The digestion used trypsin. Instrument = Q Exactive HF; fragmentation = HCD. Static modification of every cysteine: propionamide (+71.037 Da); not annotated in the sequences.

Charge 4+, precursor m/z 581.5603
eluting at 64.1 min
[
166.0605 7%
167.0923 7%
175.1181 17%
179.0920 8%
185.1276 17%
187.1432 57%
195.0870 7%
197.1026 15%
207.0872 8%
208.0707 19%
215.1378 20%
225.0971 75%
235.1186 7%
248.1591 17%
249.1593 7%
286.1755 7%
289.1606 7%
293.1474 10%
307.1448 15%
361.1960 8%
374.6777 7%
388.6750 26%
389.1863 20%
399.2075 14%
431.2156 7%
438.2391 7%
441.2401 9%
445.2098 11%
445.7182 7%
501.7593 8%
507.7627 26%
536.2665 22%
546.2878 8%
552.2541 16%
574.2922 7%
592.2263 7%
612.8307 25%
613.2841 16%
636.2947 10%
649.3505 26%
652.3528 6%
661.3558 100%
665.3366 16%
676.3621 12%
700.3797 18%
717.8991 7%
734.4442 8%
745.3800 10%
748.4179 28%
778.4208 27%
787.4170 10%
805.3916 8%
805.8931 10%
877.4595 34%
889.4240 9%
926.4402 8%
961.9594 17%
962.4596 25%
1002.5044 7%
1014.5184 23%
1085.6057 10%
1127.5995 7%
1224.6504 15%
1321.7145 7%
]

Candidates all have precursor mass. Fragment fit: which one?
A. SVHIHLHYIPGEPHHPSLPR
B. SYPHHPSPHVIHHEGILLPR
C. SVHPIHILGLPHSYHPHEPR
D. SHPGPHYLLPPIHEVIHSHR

Option D.

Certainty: near certain, 99%
Annotated peaks: y11(2+) at 661.36; b2 at 225.10; y7 at 877.46; y6 at 748.42; y8(2+) at 507.76; b7(2+) at 388.68; y5 at 649.35; y10(2+) at 612.83; y8 at 1014.52; y4 at 536.27; y18(3+) at 700.38; y1 at 175.12; int(PGPHYL) at 665.34; int(PGPHY) at 552.25; b6 at 613.28; y10 at 1224.65; a2 at 197.10; b6(2+) at 307.14; y3 at 399.21; y11(3+) at 441.24; b8 at 889.42; b9(2+) at 501.76; b2-18 at 207.09; y9 at 1127.60; b9 at 1002.50; y12(2+) at 717.90; int(HP) at 235.12; y11 at 1321.71; int(PPIHE) at 574.29; y11-18(2+) at 652.35